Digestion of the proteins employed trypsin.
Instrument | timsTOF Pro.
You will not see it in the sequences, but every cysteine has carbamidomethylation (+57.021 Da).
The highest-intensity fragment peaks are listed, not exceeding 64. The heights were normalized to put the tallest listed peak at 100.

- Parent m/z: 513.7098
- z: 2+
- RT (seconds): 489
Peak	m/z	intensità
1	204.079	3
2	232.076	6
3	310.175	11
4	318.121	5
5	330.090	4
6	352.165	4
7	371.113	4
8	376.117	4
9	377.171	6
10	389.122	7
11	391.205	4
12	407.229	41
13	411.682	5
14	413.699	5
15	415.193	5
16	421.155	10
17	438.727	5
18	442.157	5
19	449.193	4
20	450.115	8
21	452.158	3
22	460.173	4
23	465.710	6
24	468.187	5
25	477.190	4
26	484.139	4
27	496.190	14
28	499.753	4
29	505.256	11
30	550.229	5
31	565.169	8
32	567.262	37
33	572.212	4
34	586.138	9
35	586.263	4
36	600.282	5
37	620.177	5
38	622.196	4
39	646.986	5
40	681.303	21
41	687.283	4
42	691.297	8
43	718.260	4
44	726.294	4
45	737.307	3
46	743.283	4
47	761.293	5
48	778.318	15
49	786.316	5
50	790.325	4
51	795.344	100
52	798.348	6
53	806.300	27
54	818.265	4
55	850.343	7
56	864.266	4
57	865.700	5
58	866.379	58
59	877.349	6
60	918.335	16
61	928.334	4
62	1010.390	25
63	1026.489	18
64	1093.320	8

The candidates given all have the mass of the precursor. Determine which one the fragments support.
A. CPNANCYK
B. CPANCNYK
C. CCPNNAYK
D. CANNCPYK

D, CANNCPYK. The b and y ions that match come to 2 for A, 2 for B, 2 for C and 7 for D.

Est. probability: 0.99
Peaks accounted for:
ion	m/z
a2	204.08
b2	232.08
y2	310.18
a3	318.12
int. NNC	389.12
y3	407.23
int. CPY	421.16
b4-H2O	442.16
y4-NH3	550.23
y4	567.26
y5	681.30
y6-NH3	778.32
y6	795.34
y7	866.38